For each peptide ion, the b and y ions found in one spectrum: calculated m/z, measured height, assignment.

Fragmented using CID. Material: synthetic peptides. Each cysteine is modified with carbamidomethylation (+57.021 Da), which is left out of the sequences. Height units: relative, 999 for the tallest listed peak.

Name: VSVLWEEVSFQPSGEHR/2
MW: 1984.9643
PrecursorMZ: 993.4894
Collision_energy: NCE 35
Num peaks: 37
286.1761 4 b3
312.1779 53 y2
399.2602 17 b4
441.2205 12 y3
479.2305 1 y8 2+
498.2419 44 y4
522.7465 3 y9 2+
572.2807 4 y10 2+
585.2739 60 y5
585.3395 60 b5
636.8020 11 y11 2+
682.3267 999 y6
701.3233 11 y12 2+
714.3821 35 b6
794.3630 129 y13 2+
810.3853 342 y7
843.4247 93 b7
850.9050 117 y14 2+
900.4392 81 y15 2+
906.4336 20 b16 2+
942.4931 87 b8
957.4537 295 y8
1029.5251 30 b9
1044.4857 671 y9
1143.5542 232 y10
1176.5935 39 b10
1272.5967 208 y11
1304.6521 97 b11
1401.6393 229 y12
1401.7048 229 b12
1488.7369 6 b13
1545.7584 2 b14
1587.7186 98 y13
1674.8010 10 b15
1700.8027 9 y14
1799.8711 1 y15
1811.8599 40 b16

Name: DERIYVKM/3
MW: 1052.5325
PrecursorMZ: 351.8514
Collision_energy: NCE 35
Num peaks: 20
150.0583 199 y1
189.1145 37 y3 2+
201.0926 85 b3 2+
245.0768 153 b2
257.6346 117 b4 2+
270.6461 346 y4 2+
278.1533 251 y2
327.1882 200 y5 2+
339.1663 186 b5 2+
377.2217 999 y3
388.7005 11 b6 2+
401.1779 260 b3
405.2387 966 y6 2+
452.7480 71 b7 2+
469.7600 243 y7 2+
514.2620 374 b4
540.2850 697 y4
653.3691 24 y5
677.3253 37 b5
776.3937 18 b6

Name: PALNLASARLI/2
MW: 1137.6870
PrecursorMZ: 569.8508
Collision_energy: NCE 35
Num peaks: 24
169.0972 62 b2
245.1860 34 y2
280.1818 2 y5 2+
282.1812 106 b3
396.2242 189 b4
401.2871 130 y3
429.2638 2 y8 2+
447.7614 316 b9 2+
472.3242 171 y4
485.8058 22 y9 2+
504.3035 571 b10 2+
509.3082 305 b5
521.3244 3 y10 2+
559.3562 507 y5
580.3453 60 b6
630.3933 999 y6
667.3774 36 b7
738.4145 16 b8
743.4774 285 y7
857.5203 411 y8
894.5156 108 b9
970.6044 288 y9
1007.5997 24 b10
1041.6415 56 y10

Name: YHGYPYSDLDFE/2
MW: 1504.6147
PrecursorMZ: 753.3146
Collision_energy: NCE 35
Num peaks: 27
295.1288 391 y2
301.1295 95 b2
358.1510 100 b3
391.1689 5 b6 2+
410.1558 111 y3
434.6848 3 b7 2+
492.1983 47 b8 2+
521.2143 609 b4
523.2399 213 y4
548.7404 64 b9 2+
606.2538 455 b10 2+
618.2671 60 b5
638.2668 74 y5
671.7830 55 y11 2+
679.7880 999 b11 2+
725.2988 233 y6
781.3304 305 b6
868.3624 124 b7
888.3622 55 y7
983.3893 470 b8
985.4149 986 y8
1096.4734 623 b9
1148.4783 25 y9
1205.4998 31 y10
1211.5004 987 b10
1342.5586 6 y11
1358.5688 257 b11

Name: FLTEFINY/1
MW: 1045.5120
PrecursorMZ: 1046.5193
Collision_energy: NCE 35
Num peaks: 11
296.1241 13 y2
362.2074 35 b3
409.2082 27 y3
491.2500 222 b4
556.2766 118 y4
638.3184 490 b5
685.3192 55 y5
751.4025 999 b6
786.3668 146 y6
865.4454 513 b7
899.4509 20 y7

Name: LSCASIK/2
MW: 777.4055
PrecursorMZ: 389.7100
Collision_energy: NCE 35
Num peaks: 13
147.1128 48 y1
201.1234 296 b2
260.1969 25 y2
289.6520 72 y5 2+
333.1680 22 y6 2+
347.2289 61 y3
361.1540 39 b3
418.2660 155 y4
432.1911 18 b4
519.2231 13 b5
578.2966 999 y5
632.3073 28 b6
665.3287 476 y6

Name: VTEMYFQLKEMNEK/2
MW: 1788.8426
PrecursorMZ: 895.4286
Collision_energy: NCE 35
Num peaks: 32
276.1554 22 y2
330.1660 70 b3
390.1983 134 y3
446.2339 6 y7 2+
461.2065 47 b4
510.2632 24 y8 2+
521.2388 365 y4
583.7974 75 y9 2+
624.2698 98 b5
635.3128 20 b10 2+
650.2814 604 y5
665.3290 222 y10 2+
730.8492 653 y11 2+
757.8546 13 b12 2+
771.3382 101 b6
778.3763 692 y6
795.3705 518 y12 2+
822.3759 100 b13 2+
845.8944 495 y13 2+
899.3968 27 b7
1012.4808 226 b8
1019.5190 424 y8
1140.5758 58 b9
1166.5874 999 y9
1269.6184 277 b10
1329.6508 507 y10
1400.6588 179 b11
1460.6913 148 y11
1514.7018 102 b12
1589.7339 84 y12
1643.7444 131 b13
1690.7815 5 y13

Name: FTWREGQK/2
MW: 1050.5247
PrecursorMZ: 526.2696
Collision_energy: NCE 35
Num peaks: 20
147.1128 1 y1
231.1214 22 y4 2+
249.1234 106 b2
275.1714 34 y2
296.1555 22 b4 2+
309.1719 12 y5 2+
332.1928 223 y3
389.1876 58 b6 2+
402.2116 351 y6 2+
435.2027 71 b3
452.7354 999 y7 2+
453.2169 999 b7 2+
461.2354 218 y4
591.3038 139 b4
617.3365 169 y5
720.3464 307 b5
777.3679 169 b6
803.4158 484 y6
904.4636 466 y7
905.4265 874 b7

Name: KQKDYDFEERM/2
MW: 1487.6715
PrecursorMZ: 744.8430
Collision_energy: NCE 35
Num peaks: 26
257.1608 66 b2
306.1594 124 y2
332.1767 1 b5 2+
356.1602 5 y5 2+
385.2558 93 b3
435.2020 456 y3
463.2243 4 b7 2+
495.2053 1 y7 2+
500.2827 126 b4
527.7457 5 b8 2+
564.2446 115 y4
592.2669 5 b9 2+
616.7662 233 y9 2+
663.3461 162 b5
670.3175 345 b10 2+
680.7955 469 y10 2+
711.3130 999 y5
778.3730 516 b6
826.3400 293 y6
925.4414 52 b7
989.4033 915 y7
1054.4840 381 b8
1104.4303 879 y8
1183.5266 95 b9
1232.5253 807 y9
1360.5837 170 y10

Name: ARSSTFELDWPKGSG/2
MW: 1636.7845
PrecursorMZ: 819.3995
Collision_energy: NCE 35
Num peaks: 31
315.1775 3 b3
348.1878 74 y4
390.1878 2 b7 2+
402.2096 5 b4
430.2191 4 y8 2+
445.2405 245 y5
494.7404 3 y9 2+
503.2572 11 b5
504.2433 5 b9 2+
597.2829 13 b10 2+
631.3198 544 y6
645.8093 47 b11 2+
650.3256 41 b6
662.3144 8 y12 2+
705.8304 20 y13 2+
709.8568 13 b12 2+
738.3675 130 b13 2+
746.3468 75 y7
779.3682 157 b7
781.8835 168 b14 2+
859.4308 48 y8
892.4523 126 b8
988.4734 28 y9
1007.4792 999 b9
1135.5419 17 y10
1193.5586 867 b10
1236.5895 6 y11
1290.6113 15 b11
1323.6216 6 y12
1410.6536 19 y13
1418.7063 6 b12